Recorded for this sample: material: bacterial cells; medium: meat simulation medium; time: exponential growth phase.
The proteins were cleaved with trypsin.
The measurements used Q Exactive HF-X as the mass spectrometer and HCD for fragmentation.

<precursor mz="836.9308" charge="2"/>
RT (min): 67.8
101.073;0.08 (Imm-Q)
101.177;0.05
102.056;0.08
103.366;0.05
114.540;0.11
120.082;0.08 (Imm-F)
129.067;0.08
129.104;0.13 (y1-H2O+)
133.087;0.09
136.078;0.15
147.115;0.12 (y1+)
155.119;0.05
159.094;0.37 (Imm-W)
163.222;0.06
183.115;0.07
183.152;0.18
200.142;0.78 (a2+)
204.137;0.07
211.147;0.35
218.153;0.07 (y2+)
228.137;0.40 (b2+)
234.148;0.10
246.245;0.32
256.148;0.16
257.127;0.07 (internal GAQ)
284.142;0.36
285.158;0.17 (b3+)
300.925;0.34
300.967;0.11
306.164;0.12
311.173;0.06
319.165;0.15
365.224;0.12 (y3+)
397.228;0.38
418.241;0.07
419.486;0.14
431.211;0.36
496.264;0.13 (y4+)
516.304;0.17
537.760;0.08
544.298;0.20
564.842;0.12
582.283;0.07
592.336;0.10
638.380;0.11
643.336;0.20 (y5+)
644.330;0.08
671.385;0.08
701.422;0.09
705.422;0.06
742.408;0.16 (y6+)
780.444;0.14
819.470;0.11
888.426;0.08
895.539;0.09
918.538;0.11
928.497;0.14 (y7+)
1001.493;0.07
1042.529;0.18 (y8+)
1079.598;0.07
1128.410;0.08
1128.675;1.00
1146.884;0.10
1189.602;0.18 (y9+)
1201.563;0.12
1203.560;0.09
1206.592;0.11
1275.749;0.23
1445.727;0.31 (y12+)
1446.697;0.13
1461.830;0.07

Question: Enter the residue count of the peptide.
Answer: Residue count: 14.

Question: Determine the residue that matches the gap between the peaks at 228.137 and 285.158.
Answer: Spacing 57.021 -> glycine (G), residue mass 57.021.

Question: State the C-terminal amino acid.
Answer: The residue is lysine (K).

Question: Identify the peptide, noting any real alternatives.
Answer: NIGAQFNWVFMFAK
Conf.: near certain

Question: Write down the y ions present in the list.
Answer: y1, y2, y3, y4, y5, y6, y7, y8, y9 and y12.